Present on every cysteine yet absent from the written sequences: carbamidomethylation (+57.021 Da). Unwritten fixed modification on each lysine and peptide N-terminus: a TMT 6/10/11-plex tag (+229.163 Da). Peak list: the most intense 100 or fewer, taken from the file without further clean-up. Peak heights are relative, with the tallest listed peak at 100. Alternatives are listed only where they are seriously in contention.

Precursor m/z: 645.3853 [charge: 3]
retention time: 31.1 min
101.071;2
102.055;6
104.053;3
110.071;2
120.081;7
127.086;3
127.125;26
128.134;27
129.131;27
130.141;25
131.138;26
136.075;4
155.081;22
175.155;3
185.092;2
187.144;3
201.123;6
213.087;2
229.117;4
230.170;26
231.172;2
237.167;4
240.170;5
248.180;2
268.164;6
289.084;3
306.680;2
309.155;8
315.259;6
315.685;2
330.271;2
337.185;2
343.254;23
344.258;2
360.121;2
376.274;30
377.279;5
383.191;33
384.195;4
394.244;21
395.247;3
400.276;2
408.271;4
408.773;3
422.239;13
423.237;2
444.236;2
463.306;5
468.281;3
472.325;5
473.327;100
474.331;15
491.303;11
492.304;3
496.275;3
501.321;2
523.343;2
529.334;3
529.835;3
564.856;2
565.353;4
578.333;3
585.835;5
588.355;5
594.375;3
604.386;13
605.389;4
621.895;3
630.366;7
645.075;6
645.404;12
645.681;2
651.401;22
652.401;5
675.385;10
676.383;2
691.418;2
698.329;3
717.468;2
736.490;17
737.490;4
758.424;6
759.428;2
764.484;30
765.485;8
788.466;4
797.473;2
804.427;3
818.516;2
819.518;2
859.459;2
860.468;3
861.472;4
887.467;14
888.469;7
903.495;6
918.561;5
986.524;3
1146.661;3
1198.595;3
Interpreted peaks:
m/z 127.086: int. PG-CO
m/z 127.125: tag reporter
m/z 128.134: tag reporter
m/z 129.131: tag reporter
m/z 130.141: tag reporter
m/z 131.138: tag reporter
m/z 155.081: int. PG
m/z 185.092: int. DP-CO
m/z 201.123: int. LS
m/z 213.087: int. DP
m/z 229.117: int. ID
m/z 230.170: cleaved tag
m/z 231.172: cleaved tag 13C
m/z 237.167: y2²⁺
m/z 268.164: int. GIP
m/z 309.155: int. PPGG
m/z 315.259: a1
m/z 343.254: b1
m/z 344.258: b1 13C
m/z 376.274: y1
m/z 377.279: y1 13C
m/z 383.191: int. PGID
m/z 384.195: int. PGID 13C
m/z 422.239: int. PPGGI
m/z 473.327: y2
m/z 474.331: y2 13C
m/z 496.275: int. PGIDL
m/z 585.835: y9²⁺
m/z 588.355: y3
m/z 594.375: b4
m/z 651.401: b5
m/z 652.401: b5 13C
m/z 675.385: y4
m/z 676.383: y4 13C
m/z 736.490: a6
m/z 737.490: a6 13C
m/z 764.484: b6
m/z 765.485: b6 13C
m/z 788.466: y5
m/z 903.495: y6
m/z 918.561: b8
m/z 1146.661: b10
First choice: LPPGGIPGIDLSDPK
Confidence: 0.99
Error: +2.6 ppm; Share of listed intensity explained: 71%; Measured neutral mass: 1933.134 Da; Order not shown by the fragments: P2-G4, P7-G8
Probable co-eluting peptide: GLTEQEVETILDK [z=3] - b2 400.276, y2 491.303, b3 501.321, y3 604.386, b4 630.366, y4 717.468, b5 758.424, y5 818.516, b6 887.467

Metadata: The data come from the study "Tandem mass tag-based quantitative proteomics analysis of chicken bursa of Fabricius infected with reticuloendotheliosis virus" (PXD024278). The sample derives from Gallus gallus. Enzyme: trypsin. Spectra were recorded on Q Exactive Plus using HCD fragmentation.